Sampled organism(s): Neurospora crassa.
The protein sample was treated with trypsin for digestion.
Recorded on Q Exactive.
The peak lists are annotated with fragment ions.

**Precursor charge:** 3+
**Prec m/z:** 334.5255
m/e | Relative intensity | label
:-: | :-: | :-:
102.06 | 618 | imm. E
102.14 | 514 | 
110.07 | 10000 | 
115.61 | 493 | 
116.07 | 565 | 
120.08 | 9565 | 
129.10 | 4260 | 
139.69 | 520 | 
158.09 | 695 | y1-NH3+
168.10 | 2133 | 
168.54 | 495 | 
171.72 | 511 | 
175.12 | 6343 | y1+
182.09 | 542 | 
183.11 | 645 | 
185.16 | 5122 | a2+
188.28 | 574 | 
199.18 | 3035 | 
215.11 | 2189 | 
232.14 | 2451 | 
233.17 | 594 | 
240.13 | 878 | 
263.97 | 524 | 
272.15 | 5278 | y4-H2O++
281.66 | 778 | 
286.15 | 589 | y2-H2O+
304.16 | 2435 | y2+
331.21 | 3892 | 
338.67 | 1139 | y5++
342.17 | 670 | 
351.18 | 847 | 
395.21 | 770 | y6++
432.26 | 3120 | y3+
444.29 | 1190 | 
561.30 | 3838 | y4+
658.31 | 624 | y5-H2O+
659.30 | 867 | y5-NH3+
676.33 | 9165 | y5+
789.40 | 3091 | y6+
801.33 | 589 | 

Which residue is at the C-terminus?
Arginine [R].

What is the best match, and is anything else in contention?
VILDEKER (confidence 99%)

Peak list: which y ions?
y1, y2, y3, y4, y5 and y6.

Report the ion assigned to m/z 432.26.
The peak at m/z 432.26 is assigned to y3+, which represents the last 3 residues (KER), charge 1+.

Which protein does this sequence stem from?
Small ribosomal subunit protein eS7 (crp-15, O43105), residues 162 to 169.